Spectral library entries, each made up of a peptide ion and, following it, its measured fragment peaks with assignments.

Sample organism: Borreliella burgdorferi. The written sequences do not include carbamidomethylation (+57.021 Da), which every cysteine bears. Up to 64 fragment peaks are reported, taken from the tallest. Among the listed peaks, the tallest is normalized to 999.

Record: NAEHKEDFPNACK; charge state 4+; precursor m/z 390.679
101.071	74
102.055	329 (immonium E)
110.072	180 (immonium H)
115.087	84
120.081	999 (immonium F)
129.066	190
129.103	877 (y1-H2O)
130.087	297 (y1-NH3)
133.044	103 (immonium C(cam))
141.066	72
147.113	346 (y1)
149.024	152
158.093	195 (a2)
169.061	84 (b2-NH3)
175.120	89
186.088	241 (b2)
195.077	158
212.104	161 (internal PN)
213.088	71
232.076	75 (internal AC)
239.115	83
240.099	110
240.135	109
241.083	127
283.141	169 (internal PNA)
286.630	212 (y5-NH3²⁺)
290.118	80 (y2-NH3)
295.143	82 (y5²⁺)
307.145	448 (y2)
352.115	75
360.652	83
368.158	75
378.182	456 (y3)
388.167	71
398.151	102
412.682	110 (b7²⁺)
420.189	105
434.187	147
442.700	72
448.185	71
455.193	136
457.804	82
461.209	80
463.706	74
471.610	86
472.219	187
475.198	579 (y4-NH3)
486.216	109 (b8²⁺)
492.225	312 (y4)
510.232	72 (internal HKED)
514.625	101
572.251	384 (y5-NH3)
586.847	106
587.348	147
589.279	171 (y5)
657.301	86
710.315	89
720.296	102
748.292	139
790.304	110
807.331	103 (b7-NH3)
824.355	95 (b7)
857.381	73
867.365	104
Assignment confidence: high

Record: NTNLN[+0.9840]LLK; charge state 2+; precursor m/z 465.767
84.045	60
84.081	151 (immonium K-NH3)
86.097	374 (immonium L/I)
87.055	30 (a1)
101.071	999
102.055	47
110.072	53
120.081	50
125.071	32
129.066	28
129.102	299 (y1-H2O)
130.086	154 (y1-NH3)
136.076	51
143.082	156
147.113	370 (y1)
170.093	64
171.077	264
173.129	57
175.119	32
188.103	78 (a2)
201.124	35
216.098	84 (b2)
227.176	29
230.078	48
230.114	28
244.166	80
246.182	46
260.197	230 (y2)
315.167	30
317.110	117
327.094	30
335.172	32
342.203	28 (internal LN[+0.9840]L)
343.162	173 (internal NLN[+0.9840])
373.282	161 (y3)
400.147	62
401.233	54
402.200	42
412.184	27
423.261	40
430.194	144
433.763	51
434.252	66
440.178	50
442.768	42
445.168	108
447.760	29
456.246	76 (internal NLN[+0.9840]L)
456.766	40 (p-H2O²⁺)
486.366	91
488.308	65 (y4)
513.231	39
515.284	26
530.258	29 (a5)
543.278	69
558.252	43 (b5)
601.393	145 (y5)
698.411	37 (y6-NH3)
715.436	344 (y6)
730.338	37
785.448	29
802.468	437
812.452	66
814.466	69
Assignment confidence: high